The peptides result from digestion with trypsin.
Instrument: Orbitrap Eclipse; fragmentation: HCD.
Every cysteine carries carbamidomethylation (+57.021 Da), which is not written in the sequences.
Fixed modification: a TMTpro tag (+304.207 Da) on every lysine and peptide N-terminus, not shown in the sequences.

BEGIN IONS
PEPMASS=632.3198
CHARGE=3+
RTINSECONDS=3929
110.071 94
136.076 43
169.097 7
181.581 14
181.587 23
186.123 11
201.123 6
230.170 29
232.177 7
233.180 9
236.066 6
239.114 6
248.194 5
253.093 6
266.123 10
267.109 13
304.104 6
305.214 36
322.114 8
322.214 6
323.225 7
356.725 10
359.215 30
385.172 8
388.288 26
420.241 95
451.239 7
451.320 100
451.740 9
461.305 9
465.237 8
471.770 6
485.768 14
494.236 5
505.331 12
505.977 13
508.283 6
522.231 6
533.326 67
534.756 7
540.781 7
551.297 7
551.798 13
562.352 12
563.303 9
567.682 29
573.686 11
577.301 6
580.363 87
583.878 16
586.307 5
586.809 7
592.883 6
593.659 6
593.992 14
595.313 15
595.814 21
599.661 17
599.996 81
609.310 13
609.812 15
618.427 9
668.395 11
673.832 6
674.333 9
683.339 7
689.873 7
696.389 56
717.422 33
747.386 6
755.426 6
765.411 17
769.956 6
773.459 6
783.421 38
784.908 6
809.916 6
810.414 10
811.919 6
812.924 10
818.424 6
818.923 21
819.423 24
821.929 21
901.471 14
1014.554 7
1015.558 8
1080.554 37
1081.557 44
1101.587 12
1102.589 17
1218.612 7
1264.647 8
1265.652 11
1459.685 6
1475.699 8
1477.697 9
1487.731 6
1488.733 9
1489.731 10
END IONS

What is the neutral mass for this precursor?
1893.938 Da, i.e. (m/z − 1.00728) × 3.

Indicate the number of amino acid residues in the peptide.
10 residues in total.

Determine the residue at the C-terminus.
K, that is, lysine.

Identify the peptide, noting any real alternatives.
DIYSIS(ph)DHEK (confidence 99%)

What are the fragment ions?
451.320 y1, 420.241 b1, 110.071 H immonium, 580.363 y2, 533.326 b2, 696.389 b3, 1081.557 b7-H3PO4 iso1, 136.076 Y immonium, 783.421 b4, 1080.554 b7-H3PO4, 305.214 whole tag, 717.422 y3, 359.215 y3²⁺, 599.661 precursor-H3PO4³⁺, 765.411 b4-H2O, 609.812 b8-H3PO4²⁺ iso1, 901.471 y5-H3PO4, 267.109 int HE, 609.310 b8-H3PO4²⁺, 562.352 y2-H2O, 505.331 a2, 1101.587 y7-H3PO4, 1265.652 y8-H3PO4 iso1, 668.395 a3, 674.333 b9-H3PO4²⁺ iso1, 1264.647 y8-H3PO4, 1015.558 y6-H3PO4 iso1, 1475.699 y9, 451.239 y5-H3PO4²⁺, 551.297 y7-H3PO4²⁺, 1014.554 y6-H3PO4, 673.832 b9-H3PO4²⁺, 755.426 a4, 253.093 int DH, 239.114 int HE-CO, 201.123 int SI

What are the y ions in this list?
y1, y2, y3 and y9.

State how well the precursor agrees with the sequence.
The deviation from the calculated m/z of 632.3196 is +0.3 ppm.

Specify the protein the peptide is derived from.
Uncharacterized protein (PF3D7_0307600, O97254), residues 92 to 101.

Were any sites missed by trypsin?
None present.